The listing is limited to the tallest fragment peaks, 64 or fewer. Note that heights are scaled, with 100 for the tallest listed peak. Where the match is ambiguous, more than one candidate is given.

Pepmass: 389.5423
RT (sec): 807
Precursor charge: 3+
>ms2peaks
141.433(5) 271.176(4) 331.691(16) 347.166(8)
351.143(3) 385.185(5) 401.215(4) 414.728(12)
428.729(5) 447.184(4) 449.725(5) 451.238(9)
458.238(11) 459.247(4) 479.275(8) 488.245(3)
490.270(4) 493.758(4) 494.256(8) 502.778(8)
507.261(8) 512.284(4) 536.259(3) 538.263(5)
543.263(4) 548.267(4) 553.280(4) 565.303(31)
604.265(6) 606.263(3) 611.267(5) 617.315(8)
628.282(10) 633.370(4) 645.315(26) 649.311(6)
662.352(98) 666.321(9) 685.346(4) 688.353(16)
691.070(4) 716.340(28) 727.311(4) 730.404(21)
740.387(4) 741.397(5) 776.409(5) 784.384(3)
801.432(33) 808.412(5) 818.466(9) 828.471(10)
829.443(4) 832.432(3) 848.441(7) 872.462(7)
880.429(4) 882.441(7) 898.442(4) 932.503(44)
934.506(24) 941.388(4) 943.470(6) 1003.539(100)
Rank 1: YANRPGGYIR (fairly confident, 95%)
Mods: none
Molecular formula: C52H79N17O14
Monoisotopic mass: 1165.5992 Da
Explained intensity: 55%
Backbone bonds with an ion: 6 of 9
Observed mass: 1165.605 Da
Peak labels:
271.18: y2-NH3
331.69: y6++
401.22: y7-NH3++
458.24: y8-NH3++
488.25: b9-NH3++
493.76: y9-NH3++
565.30: y5
662.35: y6
688.35: a7
716.34: b7
801.43: y7-NH3
818.47: y7
932.50: y8
1003.54: y9

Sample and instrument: Digestion protease: trypsin. Analysis was carried out on timsTOF Pro.